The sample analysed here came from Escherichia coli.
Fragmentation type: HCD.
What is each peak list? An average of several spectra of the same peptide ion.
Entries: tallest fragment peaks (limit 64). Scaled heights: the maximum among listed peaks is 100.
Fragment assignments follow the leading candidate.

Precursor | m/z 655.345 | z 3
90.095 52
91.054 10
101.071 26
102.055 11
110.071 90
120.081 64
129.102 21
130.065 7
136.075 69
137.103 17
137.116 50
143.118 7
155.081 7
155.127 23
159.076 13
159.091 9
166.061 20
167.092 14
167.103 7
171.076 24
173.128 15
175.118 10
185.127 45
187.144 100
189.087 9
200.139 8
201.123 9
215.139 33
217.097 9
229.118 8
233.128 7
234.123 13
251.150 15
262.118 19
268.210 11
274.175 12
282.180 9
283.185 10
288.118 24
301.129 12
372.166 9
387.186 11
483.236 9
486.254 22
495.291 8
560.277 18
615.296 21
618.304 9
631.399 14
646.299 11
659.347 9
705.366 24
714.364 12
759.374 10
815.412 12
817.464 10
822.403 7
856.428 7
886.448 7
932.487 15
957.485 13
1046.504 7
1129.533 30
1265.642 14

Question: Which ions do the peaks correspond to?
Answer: 102.06 is imm E; 110.07 is imm H; 136.08 is imm Y; 185.13 is y1; 187.14 is a2; 215.14 is b2; 372.17 is internal AYH; 486.25 is y4; 615.30 is y5; 714.36 is y6; 815.41 is y7; 886.45 is y8; 957.49 is y9; 1129.53 is y11; 1265.64 is y12

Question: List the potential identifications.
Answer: TLIAYHK(+8.01)GDAATVESVDR(+10.01)
How sure: confident

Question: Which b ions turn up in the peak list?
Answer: b2.

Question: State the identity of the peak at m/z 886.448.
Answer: m/z 886.448 represents y8, namely the last 8 residues (ATVESVDR), charge 1+.